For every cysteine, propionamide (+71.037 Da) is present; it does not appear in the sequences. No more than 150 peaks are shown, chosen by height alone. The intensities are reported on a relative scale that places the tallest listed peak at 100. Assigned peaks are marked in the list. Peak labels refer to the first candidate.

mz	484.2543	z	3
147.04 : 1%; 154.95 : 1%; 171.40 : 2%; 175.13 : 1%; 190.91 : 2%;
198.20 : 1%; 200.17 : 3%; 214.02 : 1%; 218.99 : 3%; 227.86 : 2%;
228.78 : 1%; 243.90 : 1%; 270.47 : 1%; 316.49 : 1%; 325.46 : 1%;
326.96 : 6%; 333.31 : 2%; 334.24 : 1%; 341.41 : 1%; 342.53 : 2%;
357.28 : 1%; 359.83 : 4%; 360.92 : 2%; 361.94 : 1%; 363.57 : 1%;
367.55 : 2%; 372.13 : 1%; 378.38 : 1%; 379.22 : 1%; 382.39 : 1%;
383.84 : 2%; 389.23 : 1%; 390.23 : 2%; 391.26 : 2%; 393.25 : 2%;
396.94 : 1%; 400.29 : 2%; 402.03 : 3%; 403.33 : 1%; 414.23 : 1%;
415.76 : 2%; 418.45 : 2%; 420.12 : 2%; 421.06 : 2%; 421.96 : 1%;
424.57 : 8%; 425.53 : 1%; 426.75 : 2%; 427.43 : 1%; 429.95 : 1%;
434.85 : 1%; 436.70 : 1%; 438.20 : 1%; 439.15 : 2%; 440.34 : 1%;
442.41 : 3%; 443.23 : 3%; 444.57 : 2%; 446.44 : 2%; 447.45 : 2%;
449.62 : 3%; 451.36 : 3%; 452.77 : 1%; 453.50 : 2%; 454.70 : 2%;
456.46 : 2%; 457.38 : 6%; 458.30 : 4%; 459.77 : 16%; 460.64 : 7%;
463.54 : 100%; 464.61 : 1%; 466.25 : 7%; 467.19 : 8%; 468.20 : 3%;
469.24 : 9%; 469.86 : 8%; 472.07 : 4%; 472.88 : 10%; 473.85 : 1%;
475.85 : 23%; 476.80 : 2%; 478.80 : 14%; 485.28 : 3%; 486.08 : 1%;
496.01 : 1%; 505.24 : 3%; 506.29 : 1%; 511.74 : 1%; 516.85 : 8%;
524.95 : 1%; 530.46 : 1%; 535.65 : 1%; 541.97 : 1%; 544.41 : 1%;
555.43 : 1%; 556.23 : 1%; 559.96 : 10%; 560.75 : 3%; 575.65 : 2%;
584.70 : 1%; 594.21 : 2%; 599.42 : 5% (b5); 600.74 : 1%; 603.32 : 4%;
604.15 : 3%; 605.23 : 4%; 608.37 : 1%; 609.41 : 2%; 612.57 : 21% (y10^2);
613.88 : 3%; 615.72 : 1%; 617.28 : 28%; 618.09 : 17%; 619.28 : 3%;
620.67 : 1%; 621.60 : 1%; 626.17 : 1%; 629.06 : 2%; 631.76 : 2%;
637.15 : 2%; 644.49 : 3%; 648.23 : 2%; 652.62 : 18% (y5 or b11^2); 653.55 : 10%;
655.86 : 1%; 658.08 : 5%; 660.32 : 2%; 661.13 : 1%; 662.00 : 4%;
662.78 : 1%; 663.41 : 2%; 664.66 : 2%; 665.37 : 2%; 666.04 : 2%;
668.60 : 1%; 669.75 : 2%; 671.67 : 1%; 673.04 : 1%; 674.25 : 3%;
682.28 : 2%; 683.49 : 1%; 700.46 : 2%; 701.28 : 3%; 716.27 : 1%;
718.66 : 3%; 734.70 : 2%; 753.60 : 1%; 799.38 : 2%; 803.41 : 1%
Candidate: NINKETVFDKDK
Reliability: firm
PTMs: none
Monoisotopic mass: 1449.7464 Da
Precursor error: -3.6 ppm
Intensity explained: 8%
Bonds covered: 2 of 11
Source protein: 3-isopropylmalate dehydratase large subunit (leuC, A0A4P9C8D6)
Position in protein: 48-59
Precursor neutral mass: 1449.741 Da

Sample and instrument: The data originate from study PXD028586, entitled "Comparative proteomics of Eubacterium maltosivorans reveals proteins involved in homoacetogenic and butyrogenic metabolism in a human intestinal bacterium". Organism(s): Eubacterium maltosivorans. Sample details: material: cells; time: late exponential phase. Digestion of the proteins employed trypsin. Setup: LTQ Orbitrap, CID. Fragment m/z values are accurate only to about 0.5.